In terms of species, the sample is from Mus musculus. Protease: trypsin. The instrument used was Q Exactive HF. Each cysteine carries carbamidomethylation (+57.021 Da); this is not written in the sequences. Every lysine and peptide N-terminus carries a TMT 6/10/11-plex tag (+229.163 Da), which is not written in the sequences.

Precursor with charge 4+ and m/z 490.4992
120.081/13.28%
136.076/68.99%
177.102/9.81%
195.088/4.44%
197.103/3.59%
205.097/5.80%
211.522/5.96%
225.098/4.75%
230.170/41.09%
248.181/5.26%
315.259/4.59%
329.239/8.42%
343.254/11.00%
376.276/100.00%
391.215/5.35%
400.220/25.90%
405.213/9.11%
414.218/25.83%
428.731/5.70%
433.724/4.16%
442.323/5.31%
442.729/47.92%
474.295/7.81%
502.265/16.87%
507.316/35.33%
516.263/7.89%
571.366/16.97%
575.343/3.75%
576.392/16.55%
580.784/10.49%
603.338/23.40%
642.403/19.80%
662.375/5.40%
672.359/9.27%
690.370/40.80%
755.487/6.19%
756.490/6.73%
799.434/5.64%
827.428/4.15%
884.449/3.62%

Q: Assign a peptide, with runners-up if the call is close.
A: LMESHGFEEYMK
How sure: confident
Other contenders: n/a

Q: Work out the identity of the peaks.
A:
y1: 376.276
y2: 507.316
b1: 343.254
b2: 474.295
b3: 603.338
b4: 690.370
b5: 827.428
b5(2+): 414.218
b6: 884.449
b6(2+): 442.729
b7(2+): 516.263
b8(2+): 580.784
b4-H2O: 672.359
b5-H2O(2+): 405.213
b6-H2O(2+): 433.724
a1: 315.259
a3: 575.343
a4: 662.375
a5: 799.434
internal-GF-CO: 177.102
internal-HG: 195.088
internal-SH-CO: 197.103
internal-GF: 205.097
internal-SH: 225.098
imm F: 120.081
imm Y: 136.076
tag ion: 230.170

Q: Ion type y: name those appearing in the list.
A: y1 and y2.

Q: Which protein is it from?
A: Fatty acid-binding protein 5 (Fabp5, Q05816), residues 13 to 24.